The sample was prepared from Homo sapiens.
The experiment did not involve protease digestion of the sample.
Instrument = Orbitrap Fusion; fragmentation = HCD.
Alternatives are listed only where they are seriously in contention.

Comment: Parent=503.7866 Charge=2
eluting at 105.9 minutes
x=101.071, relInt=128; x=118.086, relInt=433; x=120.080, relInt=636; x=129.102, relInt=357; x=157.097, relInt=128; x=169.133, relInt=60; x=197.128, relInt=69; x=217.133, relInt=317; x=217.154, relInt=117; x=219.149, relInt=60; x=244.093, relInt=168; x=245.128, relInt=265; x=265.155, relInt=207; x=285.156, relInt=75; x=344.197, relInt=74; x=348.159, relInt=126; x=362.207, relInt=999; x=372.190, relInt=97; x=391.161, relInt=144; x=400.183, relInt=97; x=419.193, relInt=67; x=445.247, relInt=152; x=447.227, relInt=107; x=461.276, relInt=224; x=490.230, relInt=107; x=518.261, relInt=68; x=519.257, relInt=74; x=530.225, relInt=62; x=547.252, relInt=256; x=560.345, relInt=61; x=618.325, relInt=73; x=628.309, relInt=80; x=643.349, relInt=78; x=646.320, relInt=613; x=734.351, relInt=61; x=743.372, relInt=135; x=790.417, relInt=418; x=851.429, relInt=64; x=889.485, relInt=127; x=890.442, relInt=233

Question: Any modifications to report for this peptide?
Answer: Yes. Reportable: oxidation on M3.

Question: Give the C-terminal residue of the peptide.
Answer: That is valine (V).

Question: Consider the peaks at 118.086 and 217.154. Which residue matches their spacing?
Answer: The match is valine (V): gap 99.068, residue mass 99.068.

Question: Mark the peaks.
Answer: 118.09 -> y(1), 120.08 -> imm. F, 217.15 -> y(2), 344.20 -> internal PVF, 348.16 -> b(3), 447.23 -> b(4), 560.35 -> y(5), 643.35 -> b(6), 790.42 -> b(7), 889.49 -> b(8)

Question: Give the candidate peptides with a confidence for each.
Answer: SLM(+15.99)VPVFVV, very strong
Likely also present: GVQDFVPFV/2 at m/z 504.26, with 157.10 -> b(2), 265.16 -> y(2), 285.16 -> b(3), 362.21 -> y(3), 400.18 -> b(4), 461.28 -> y(4), 547.25 -> b(5), 646.32 -> b(6), 743.37 -> b(7), 851.43 -> y(7), 890.44 -> b(8)